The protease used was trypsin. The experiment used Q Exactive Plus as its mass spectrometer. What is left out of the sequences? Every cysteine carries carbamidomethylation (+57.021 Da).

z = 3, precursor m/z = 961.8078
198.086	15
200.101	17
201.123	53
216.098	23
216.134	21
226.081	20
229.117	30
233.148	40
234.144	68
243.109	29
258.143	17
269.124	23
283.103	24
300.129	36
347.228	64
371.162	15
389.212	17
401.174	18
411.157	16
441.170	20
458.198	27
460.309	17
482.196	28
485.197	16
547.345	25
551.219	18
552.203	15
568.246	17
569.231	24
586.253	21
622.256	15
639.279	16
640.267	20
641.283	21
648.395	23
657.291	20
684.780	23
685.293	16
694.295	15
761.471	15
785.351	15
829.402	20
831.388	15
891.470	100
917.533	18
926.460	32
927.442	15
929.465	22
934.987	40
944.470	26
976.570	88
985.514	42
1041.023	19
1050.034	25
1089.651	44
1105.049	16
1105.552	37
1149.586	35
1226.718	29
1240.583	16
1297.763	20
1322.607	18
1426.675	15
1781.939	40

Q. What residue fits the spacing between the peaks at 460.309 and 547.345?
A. Gap: 87.036 | Match: serine (S) | Residue mass: 87.032

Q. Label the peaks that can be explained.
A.
y2 234.14
y3 347.23
y4 460.31
y5 547.35
y6 648.40
y7 761.47
y9 976.57
y10 1089.65
y11 1226.72
y12 1297.76
y17 1781.94
y17(2+) 891.47
y18(2+) 934.99
y19(2+) 985.51
y20(2+) 1050.03
y22(2+) 1149.59
b4 401.17
b5 458.20
b6 586.25
b7 657.29
b8 785.35
y2-18 216.13
y18-17(2+) 926.46
y20-18(2+) 1041.02
y21-18(2+) 1105.05
y21-17(2+) 1105.55
b3-18 269.12
b5-17 441.17
b6-18 568.25
b6-17 569.23
b7-18 639.28
b7-17 640.27
internal-SQ-18 198.09
internal-QA 200.10
internal-IS 201.12
internal-SQ 216.10
internal-QN 243.11
internal-QNG 300.13
internal-PASND 485.20

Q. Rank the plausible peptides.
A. ASQNGQAQETSPASNDAHISQLTSIISK
Estimated probability: 0.99

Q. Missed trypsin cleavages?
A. None were missed.

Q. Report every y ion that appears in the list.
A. y2, y3, y4, y5, y6, y7, y9, y10, y11, y12, y17, y18, y19, y20 and y22.

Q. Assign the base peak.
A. The peak at m/z 891.470 is assigned to y17(2+), which represents the last 17 residues (PASNDAHISQLTSIISK), charge 2+.